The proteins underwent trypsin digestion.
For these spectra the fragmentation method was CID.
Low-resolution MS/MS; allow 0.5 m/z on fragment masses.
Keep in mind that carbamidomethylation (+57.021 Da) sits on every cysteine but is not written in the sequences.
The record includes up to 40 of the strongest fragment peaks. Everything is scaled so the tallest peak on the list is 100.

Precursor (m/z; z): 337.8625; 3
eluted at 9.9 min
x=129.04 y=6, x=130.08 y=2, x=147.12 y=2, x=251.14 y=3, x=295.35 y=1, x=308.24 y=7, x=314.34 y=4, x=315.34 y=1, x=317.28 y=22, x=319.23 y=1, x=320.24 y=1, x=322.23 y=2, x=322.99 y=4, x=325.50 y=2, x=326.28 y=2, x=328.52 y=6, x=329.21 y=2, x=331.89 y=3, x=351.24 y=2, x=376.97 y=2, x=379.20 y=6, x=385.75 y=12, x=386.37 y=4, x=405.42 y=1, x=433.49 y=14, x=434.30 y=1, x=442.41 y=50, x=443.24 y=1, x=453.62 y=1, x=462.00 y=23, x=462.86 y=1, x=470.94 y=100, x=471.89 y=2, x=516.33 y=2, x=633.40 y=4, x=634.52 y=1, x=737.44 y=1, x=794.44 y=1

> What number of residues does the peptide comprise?
It contains 9 residues.

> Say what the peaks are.
633.40 y(5), 317.28 y(5)²⁺, 385.75 y(6)²⁺, 442.41 y(7)²⁺, 470.94 y(8)²⁺, 314.34 y(8)³⁺, 129.04 b(2), 379.20 b(4), 433.49 b(8)²⁺, 462.00 y(8)-H2O²⁺, 331.89 precursor-H2O³⁺, 634.52 y(5) 13C

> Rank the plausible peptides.
AGIHPNFKK
How sure: very strong

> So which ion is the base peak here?
The peak at m/z 470.94 is y(8)²⁺: the last 8 residues (GIHPNFKK), charge 2+.

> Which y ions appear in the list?
y5, y6, y7 and y8.

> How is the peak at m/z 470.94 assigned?
Peak at m/z 470.94, assigned y(8)²⁺: the last 8 residues (GIHPNFKK), charge 2+.